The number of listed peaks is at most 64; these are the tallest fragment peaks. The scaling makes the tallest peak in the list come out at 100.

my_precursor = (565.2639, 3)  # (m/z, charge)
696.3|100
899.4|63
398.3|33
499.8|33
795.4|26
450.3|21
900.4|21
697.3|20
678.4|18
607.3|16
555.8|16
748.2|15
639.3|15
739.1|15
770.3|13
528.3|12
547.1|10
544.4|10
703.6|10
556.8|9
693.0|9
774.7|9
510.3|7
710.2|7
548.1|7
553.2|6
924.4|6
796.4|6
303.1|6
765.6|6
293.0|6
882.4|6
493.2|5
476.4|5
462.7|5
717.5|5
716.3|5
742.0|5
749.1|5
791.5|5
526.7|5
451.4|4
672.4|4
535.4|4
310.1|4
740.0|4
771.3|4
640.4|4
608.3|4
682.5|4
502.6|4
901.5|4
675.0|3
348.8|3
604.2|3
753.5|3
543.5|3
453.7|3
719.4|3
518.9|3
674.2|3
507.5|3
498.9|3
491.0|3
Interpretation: VVNYMYEVGEEAYK
Confidence in the match: confident
Other contenders: -
Modified residues: none
Molecular formula: C77H112N16O25S
Theoretical neutral mass: 1692.7705 Da
Bond coverage: 10 of 13
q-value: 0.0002
Explained peaks: {"310.1": "y2", "510.3": "y4", "639.3": "y5", "696.3": "y6", "795.4": "y7", "398.3": "y7^2+", "924.4": "y8", "462.7": "y8^2+", "544.4": "y9^2+", "748.2": "y12^2+", "476.4": "b4", "607.3": "b5", "770.3": "b6", "899.4": "b7", "450.3": "b7^2+", "499.8": "b8^2+", "528.3": "b9^2+", "693.0": "b12^2+", "774.7": "b13^2+", "493.2": "y4-NH3", "608.3": "b5 isotope", "640.4": "y5 isotope", "697.3": "y6 isotope", "771.3": "b6 isotope", "796.4": "y7 isotope", "900.4": "b7 isotope"}

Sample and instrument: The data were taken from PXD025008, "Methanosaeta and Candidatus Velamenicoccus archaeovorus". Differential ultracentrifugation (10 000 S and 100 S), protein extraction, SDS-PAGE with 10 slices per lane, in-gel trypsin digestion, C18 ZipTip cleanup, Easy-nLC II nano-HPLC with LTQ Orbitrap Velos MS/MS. Peptides were produced with trypsin as the protease. Setup: LTQ Orbitrap Velos, CID. Expect fragment mass errors of up to 0.5 m/z.